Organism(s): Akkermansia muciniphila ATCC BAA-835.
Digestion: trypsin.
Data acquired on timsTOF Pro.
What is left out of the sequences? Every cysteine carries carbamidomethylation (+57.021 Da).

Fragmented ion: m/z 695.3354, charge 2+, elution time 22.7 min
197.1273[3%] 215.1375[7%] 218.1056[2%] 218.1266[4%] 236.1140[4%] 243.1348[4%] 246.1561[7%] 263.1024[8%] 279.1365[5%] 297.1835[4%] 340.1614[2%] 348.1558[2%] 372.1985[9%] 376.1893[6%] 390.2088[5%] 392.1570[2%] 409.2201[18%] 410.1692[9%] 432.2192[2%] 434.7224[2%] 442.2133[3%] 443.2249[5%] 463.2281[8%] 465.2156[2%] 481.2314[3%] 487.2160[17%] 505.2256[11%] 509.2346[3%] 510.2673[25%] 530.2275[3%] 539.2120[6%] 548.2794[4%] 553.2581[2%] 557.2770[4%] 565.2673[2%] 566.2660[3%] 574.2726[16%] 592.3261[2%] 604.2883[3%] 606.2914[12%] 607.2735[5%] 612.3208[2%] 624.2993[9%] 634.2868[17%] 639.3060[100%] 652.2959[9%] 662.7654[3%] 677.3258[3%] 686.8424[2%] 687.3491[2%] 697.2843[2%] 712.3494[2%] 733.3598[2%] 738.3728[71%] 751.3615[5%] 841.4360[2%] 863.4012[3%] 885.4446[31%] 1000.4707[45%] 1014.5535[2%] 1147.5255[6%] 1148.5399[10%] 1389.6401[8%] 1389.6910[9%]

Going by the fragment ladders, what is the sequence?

Precursor (2+) at m/z 695.3354: neutral mass 1388.656 Da.

The y series goes from the C-terminus, and its starting value is water plus a proton (19.018):
y2 246.1561: +227.1383 = a gap that fits A + R, or L/I + N, or Q + V (order open)
y3 409.2201: +163.0640 = Y
y4 510.2673: +101.0472 = T
y5 639.3060: +129.0387 = E
y6 738.3728: +99.0668 = V
y7 885.4446: +147.0718 = F
y8 1000.4707: +115.0261 = D
y9 1147.5255: +147.0548 = F
Difference between MH+ and the last y ion: 242.14 = a gap that fits E + L/I, or K + N (order open)

The b ions, taken from the N-terminus, build up from a proton (1.007):
b2 243.1348: +242.1275 = a gap that fits E + L/I, or K + N (order open)
b3 390.2088: +147.0740 = F
b4 505.2256: +115.0168 = D
b5 652.2959: +147.0703 = F
b6 751.3615: +99.0656 = V

So far the sequence reads [242.1275 Da]FDFVETY[227.1383 Da], with masses in place of the unread parts.

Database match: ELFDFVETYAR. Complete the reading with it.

EL accounts for the 242.1275 gap (calc. 242.127).
AR accounts for the 227.1383 gap (calc. 227.138).
Peptide mass: 1388.661 Da (calculated).

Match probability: 0.99
Assignments:
215.14,a2
243.13,b2
246.16,y2
263.10,FD internal
372.20,b3-H2O
390.21,b3
409.22,y3
410.17,FDF internal
443.22,y7 2+
487.22,b4-H2O
505.23,b4
509.23,FDFV internal
510.27,y4
565.27,y9-H2O 2+
574.27,y9 2+
624.30,a5
634.29,b5-H2O
639.31,y5
652.30,b5
733.36,b6-H2O
738.37,y6
751.36,b6
885.44,y7
1000.47,y8
1147.53,y9